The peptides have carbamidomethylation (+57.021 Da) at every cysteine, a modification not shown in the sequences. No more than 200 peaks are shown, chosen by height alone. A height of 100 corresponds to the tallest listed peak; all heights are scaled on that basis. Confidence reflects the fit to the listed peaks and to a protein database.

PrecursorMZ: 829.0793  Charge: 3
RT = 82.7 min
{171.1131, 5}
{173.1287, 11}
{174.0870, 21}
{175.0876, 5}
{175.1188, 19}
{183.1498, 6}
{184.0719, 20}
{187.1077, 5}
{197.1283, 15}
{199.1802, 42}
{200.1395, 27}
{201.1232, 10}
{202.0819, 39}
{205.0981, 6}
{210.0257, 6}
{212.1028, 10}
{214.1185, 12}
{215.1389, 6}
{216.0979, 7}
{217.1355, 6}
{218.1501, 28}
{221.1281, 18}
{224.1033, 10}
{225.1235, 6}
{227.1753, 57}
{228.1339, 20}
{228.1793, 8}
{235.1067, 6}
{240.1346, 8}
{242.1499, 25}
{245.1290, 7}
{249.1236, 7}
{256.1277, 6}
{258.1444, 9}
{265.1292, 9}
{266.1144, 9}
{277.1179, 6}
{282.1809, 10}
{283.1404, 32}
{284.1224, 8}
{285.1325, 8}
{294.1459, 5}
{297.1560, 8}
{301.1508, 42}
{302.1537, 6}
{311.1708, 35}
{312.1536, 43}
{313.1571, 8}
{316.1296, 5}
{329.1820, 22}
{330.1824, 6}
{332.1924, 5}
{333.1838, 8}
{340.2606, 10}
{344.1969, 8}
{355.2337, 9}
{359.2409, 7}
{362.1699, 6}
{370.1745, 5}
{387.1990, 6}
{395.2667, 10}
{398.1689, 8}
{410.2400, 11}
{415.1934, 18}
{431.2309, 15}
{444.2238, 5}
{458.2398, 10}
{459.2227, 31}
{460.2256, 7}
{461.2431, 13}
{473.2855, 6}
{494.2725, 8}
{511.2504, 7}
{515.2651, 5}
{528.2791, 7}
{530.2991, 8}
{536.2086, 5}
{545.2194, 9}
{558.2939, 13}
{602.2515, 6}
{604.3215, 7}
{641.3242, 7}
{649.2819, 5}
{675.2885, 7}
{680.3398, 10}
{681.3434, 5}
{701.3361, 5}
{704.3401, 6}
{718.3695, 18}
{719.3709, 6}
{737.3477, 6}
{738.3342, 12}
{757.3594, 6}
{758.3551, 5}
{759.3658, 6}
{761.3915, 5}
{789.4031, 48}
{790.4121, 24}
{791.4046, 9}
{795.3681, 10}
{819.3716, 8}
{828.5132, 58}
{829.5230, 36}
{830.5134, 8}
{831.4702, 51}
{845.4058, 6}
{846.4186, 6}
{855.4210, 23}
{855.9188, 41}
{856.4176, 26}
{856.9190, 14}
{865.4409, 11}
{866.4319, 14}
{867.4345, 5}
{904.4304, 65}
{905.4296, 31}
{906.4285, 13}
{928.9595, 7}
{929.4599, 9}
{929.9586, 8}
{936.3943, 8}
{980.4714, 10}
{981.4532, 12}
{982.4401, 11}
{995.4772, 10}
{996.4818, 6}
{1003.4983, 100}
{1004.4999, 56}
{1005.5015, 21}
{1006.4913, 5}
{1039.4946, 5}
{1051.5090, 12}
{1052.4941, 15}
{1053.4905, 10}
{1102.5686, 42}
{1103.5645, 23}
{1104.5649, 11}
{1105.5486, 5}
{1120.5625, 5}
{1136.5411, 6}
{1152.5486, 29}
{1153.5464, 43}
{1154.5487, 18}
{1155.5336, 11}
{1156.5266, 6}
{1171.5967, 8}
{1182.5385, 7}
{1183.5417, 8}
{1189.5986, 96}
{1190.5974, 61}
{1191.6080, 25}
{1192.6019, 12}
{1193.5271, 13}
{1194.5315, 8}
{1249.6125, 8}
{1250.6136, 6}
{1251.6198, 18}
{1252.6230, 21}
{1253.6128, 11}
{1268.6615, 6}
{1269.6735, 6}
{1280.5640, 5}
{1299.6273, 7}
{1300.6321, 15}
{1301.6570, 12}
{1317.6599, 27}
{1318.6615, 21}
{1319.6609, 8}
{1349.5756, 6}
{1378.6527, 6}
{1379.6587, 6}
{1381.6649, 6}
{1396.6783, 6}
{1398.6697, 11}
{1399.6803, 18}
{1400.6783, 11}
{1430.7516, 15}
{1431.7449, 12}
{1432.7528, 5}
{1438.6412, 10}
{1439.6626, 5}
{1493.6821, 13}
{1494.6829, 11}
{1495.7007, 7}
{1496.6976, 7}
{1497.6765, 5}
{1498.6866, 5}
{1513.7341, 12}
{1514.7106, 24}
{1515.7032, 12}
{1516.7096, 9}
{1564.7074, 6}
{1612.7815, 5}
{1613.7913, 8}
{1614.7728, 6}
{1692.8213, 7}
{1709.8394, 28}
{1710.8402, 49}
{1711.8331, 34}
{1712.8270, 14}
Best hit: NSVNITFPVDFVTADKFEENAK (confidence 98%)
Chemical formula: C112H169N27O37; Cleavages seen: 18 of 21; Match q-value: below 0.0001; Neutral mass: 2484.216 Da; Order not fixed by the main ion series: N1-S2, F17-E18, A21-K22
Assigned peaks: {"1710.8402": "y15 13C", "312.1536": "int(PVD)", "301.1508": "b3", "855.9188": "y15 2+ 13C", "202.0819": "b2", "311.1708": "int(NIT-H2O)", "1711.8331": "y15 13C2", "283.1404": "b3-H2O", "459.2227": "int(FPVD)", "1152.5486": "y10", "1709.8394": "y15", "218.1501": "y2", "200.1395": "y2-H2O", "856.4176": "y15 2+ 13C2", "855.4210": "y15 2+", "329.1820": "int(NIT)", "1252.6230": "y11 13C", "174.0870": "a2", "184.0719": "b2-H2O", "415.1934": "b4", "1399.6803": "y12 13C", "1251.6198": "y11", "866.4319": "b16-NH3 2+", "856.9190": "y15 2+ 13C3", "1712.8270": "y15 13C3", "461.2431": "y4", "558.2939": "int(PVDFV)", "1513.7341": "y13", "1051.5090": "y9", "1398.6697": "y12", "1400.6783": "y12 13C2", "865.4409": "y7", "980.4714": "y8", "201.1232": "y2-NH3", "929.4599": "y16 2+ 13C", "398.1689": "b4-NH3", "284.1224": "b3-NH3", "1613.7913": "y14 13C", "929.9586": "y16 2+ 13C2", "344.1969": "int(FPV)", "313.1571": "int(PVD) 13C", "1496.6976": "y13-NH3", "511.2504": "b5-NH3", "528.2791": "b5", "460.2256": "int(FPVD) 13C", "1692.8213": "y15-NH3", "928.9595": "y16 2+", "362.1699": "int(VDF)", "387.1990": "a4", "302.1537": "b3 13C", "330.1824": "int(NIT) 13C", "757.3594": "y13 2+", "1381.6649": "y12-NH3", "737.3477": "y6", "759.3658": "b7-NH3", "1612.7815": "y14", "332.1924": "y3"}

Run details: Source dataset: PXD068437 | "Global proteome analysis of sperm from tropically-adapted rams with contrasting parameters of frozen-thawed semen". This one is from Ovis aries. Peptides were produced with trypsin as the protease. The mass spectrometer used for acquisition was Q Exactive Plus.